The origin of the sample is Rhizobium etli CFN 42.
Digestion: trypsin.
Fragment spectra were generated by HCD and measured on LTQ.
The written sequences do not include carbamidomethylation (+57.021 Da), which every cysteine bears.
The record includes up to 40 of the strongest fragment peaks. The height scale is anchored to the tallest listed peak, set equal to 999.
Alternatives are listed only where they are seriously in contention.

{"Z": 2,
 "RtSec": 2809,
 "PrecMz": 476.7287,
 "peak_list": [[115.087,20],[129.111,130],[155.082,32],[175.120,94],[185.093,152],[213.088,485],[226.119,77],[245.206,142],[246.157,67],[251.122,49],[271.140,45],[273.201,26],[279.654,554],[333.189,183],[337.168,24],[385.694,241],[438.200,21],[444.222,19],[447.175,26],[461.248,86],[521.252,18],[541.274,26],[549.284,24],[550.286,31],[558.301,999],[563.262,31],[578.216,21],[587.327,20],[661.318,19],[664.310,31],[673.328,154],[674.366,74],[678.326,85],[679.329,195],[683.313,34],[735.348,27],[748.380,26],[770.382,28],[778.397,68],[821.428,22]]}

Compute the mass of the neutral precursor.
It comes to 951.443 Da, via (m/z − 1.00728) × 2.

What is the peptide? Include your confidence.
1. [Gln->pyro-Glu]-QAPDPQSAR | very high

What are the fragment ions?
558.301 -> y5, 279.654 -> y5^2+, 213.088 -> int(PD), 385.694 -> y7^2+, 333.189 -> y3, 673.328 -> y6, 185.093 -> int(PD-CO), 175.120 -> y1, 461.248 -> y4, 226.119 -> int(PQ), 246.157 -> y2, 271.140 -> y5-NH3^2+, 155.082 -> a2, 770.382 -> y7, 541.274 -> y5-NH3, 337.168 -> y6^2+, 438.200 -> int(PDPQ), 444.222 -> y4-NH3

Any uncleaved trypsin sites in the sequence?
No missed sites.

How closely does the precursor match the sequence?
m/z calculated: 476.7278. Resulting error: +1.9 ppm.

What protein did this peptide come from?
DNA gyrase subunit A (gyrA, Q2K8E2), residues 373 to 381.

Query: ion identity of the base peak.
You are looking at y5 at m/z 558.301, which corresponds to the last 5 residues (PQSAR), charge 1+.